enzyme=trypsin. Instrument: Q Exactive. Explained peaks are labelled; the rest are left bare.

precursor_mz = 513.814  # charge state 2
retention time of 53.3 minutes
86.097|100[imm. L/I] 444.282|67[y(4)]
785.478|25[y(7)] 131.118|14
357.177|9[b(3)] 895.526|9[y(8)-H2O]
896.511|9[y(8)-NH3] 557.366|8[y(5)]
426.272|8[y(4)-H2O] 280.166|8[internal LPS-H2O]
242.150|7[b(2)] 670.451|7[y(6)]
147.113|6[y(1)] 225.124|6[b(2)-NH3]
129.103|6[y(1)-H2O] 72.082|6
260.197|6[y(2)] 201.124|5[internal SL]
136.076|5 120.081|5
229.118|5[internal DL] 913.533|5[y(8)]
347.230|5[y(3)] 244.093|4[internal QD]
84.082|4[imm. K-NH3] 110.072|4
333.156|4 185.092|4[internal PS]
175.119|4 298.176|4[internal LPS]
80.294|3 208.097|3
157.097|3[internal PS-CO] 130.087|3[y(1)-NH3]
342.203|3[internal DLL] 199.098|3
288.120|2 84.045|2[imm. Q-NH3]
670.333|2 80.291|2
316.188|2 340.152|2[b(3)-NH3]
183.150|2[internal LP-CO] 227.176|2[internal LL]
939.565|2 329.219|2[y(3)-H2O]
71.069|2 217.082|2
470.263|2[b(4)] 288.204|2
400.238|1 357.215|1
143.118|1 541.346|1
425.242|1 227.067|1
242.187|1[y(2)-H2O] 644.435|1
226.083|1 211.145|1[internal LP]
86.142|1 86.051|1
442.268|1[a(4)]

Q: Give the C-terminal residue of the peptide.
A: Lysine (K).

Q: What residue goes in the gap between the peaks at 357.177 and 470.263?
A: The gap amounts to 113.086; the matching residue is leucine or isoleucine (L/I) at residue mass 113.084.

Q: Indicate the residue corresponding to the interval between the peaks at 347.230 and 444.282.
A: With a residue mass of 97.053, proline (P) matches the gap of 97.052.

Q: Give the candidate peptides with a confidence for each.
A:
1) IQDLLPSLK | firm

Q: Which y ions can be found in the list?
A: y1, y2, y3, y4, y5, y6, y7 and y8.

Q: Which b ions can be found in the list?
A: b2, b3 and b4.